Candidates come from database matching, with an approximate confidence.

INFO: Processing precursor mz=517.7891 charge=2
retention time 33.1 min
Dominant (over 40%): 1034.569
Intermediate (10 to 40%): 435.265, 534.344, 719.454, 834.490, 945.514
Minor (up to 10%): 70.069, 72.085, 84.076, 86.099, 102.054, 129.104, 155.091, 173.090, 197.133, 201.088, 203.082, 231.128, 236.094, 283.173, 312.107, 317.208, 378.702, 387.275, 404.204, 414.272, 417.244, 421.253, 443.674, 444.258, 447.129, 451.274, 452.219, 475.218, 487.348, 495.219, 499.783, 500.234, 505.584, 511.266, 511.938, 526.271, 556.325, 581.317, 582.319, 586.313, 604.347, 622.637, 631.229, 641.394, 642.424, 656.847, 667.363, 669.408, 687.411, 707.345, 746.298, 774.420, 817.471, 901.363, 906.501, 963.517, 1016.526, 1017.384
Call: AEDGKVRIF
Confidence: 99%
Chemical formula: C46H75N13O14; Calculated monoisotopic mass: 1033.5556 Da; Backbone bonds with an ion: 6 of 8; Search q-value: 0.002; Protein: WD repeat-containing protein 53 (WDR53, Q7Z5U6); Taxon: Homo sapiens; Measured neutral mass: 1033.564 Da; Order taken from the database: G4-K5, I8-F9
Peak assignments:
435.27  y3
534.34  y4
719.45  y6
834.49  y7
963.52  y8
201.09  b2
378.70  b7++
817.47  y7-NH3
945.51  y8-H2O
173.09  a2
86.10  immonium L/I
102.05  immonium E

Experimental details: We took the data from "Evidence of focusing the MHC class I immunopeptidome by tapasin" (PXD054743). Biological source: Homo sapiens. The sample: strain: LCL 721.220; material: B-lymphoblast cell line; genotype: HLA-B*44:02 with tapasin; extract: MHC class I immunoaffinity purified peptides, acid eluted; fraction: 5. Protease: none. The measurements were made on TripleTOF 5600.